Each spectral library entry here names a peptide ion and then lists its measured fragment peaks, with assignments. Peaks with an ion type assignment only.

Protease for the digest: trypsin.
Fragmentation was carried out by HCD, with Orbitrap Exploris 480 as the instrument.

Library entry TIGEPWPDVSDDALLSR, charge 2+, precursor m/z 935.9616
159.091 50 Imm-W
175.119 35 y1
187.071 36 int. GE
187.144 309 a2
215.139 191 b2
256.144 227 int. PW-CO
262.151 38 y2
272.159 113 b3
284.139 361 int. PW
373.207 48 a4
383.194 30 b4-H2O
401.201 94 b4
559.354 71 y5
594.297 63 y11²⁺
656.338 33 a6
666.319 46 b6-H2O
674.390 50 y6
684.335 76 b6
735.862 122 y13²⁺
876.442 131 y8
975.510 94 y9
1090.533 58 y10
1187.589 999 y11
1373.663 70 y12
1470.721 407 y13
1656.803 55 y15
Confidence: 0.99

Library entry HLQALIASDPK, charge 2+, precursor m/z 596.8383
110.071 406 Imm-H
129.102 201 y1-H2O
147.113 117 y1
223.155 269 a2
226.155 120 y2-H2O
244.165 999 y2
251.150 372 b2
313.186 39 int. LQA
361.199 90 b3-H2O
379.208 66 b3
426.272 43 int. LQAL
450.245 78 b4
517.263 41 y5
563.331 129 b5
630.344 45 y6
676.413 139 b6
747.452 83 b7
814.467 95 y8
925.491 54 y9-NH3
931.500 70 b9-H2O
942.524 267 y9
949.510 425 b9
1055.613 103 y10
Confidence: 0.99

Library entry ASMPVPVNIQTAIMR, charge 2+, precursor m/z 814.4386
104.053 193 Imm-M
169.133 274 int. PV-CO
175.118 32 y1
197.128 208 int. PV
272.106 96 b3-H2O
290.117 26 b3
306.160 26 y2
311.172 37 int. PVN
328.167 60 int. MPV
387.168 100 b4
424.255 25 int. PVNI
458.242 44 a5
468.225 34 b5-H2O
486.237 39 b5
571.821 278 y10²⁺
591.326 37 y5
669.886 44 y12²⁺
719.388 98 y6
832.476 43 y7
946.513 123 y8
1142.633 999 y10
1241.704 53 y11
1338.758 197 y12
Confidence: 0.99